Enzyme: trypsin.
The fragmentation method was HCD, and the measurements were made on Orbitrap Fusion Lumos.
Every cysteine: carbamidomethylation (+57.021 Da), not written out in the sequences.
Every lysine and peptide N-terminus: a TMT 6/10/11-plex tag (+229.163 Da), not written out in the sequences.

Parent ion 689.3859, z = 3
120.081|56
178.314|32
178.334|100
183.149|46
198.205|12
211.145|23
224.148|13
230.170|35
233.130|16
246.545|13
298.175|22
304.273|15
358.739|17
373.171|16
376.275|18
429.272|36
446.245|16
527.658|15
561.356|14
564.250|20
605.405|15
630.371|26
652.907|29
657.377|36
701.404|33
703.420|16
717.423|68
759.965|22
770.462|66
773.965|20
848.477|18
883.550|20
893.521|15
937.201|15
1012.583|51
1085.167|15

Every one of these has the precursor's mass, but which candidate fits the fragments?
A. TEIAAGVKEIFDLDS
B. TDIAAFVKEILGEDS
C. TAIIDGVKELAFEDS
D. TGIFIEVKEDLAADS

Candidate B.

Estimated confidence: 0.98
Explained peaks: 717.423: b9^2, 120.081: Imm-F, 230.170: intact tag, 701.404: b5, 652.907: b8^2, 630.371: b4, 773.965: b10^2, 848.477: b6, 446.245: b2